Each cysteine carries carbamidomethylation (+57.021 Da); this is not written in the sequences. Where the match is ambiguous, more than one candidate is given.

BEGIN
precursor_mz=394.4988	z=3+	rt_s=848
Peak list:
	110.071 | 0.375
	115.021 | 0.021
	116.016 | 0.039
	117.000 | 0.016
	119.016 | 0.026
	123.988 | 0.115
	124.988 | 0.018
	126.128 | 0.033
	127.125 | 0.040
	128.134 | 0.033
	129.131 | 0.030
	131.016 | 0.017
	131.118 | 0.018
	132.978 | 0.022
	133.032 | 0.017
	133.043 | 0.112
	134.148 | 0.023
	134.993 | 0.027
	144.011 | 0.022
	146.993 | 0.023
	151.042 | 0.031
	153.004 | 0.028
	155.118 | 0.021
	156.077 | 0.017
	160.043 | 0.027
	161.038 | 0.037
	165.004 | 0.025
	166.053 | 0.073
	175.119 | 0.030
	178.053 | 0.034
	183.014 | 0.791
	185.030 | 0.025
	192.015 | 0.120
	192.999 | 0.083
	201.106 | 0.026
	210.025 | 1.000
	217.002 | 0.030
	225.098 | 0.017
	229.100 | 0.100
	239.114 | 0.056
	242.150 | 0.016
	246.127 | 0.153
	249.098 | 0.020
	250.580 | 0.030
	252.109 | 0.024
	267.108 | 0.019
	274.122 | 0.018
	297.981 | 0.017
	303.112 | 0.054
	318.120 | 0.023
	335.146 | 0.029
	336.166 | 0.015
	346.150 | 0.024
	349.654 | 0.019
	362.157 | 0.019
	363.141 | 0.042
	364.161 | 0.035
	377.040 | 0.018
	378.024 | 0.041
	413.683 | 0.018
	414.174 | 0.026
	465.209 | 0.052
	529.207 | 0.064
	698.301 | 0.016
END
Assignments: 166.053 = y1 | 303.112 = y2 | 529.207 = y4 | 274.122 = b2 | 239.114 = y2-CH4SO | 465.209 = y4-CH4SO | 133.043 = a1 | 246.127 = a2 | 110.071 = H immonium
Possible peptides: {"CLQNHPEHM[Oxidation]": "95%"}
Precursor mass error: -0.7 ppm; Matched intensity: 22%; Backbone bonds with an ion: 4 of 8; Observed mass: 1180.475 Da; Order not fixed by the main ion series: C1-L2, Q3-H5, P6-E7

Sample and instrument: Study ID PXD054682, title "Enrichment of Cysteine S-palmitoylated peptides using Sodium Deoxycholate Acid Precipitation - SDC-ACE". The study's record names Acyrthosiphon pisum and Mus musculus. Experimental condition: material: tissue membrane protein fraction (pooled TMT mix of six tissues); tmt channels: kidney, heart, brain, liver, brown adipose tissue, white adipose tissue (2 replicates each), tissue mixture; extract: SDC-ACE enriched de-palmitoylated peptides; method: TMTpro labelling, high pH RP fractionation, Orbitrap Exploris 480, HCD; fraction: high pH fraction 03. The proteins were cleaved with trypsin. MS2 fragmentation method: HCD.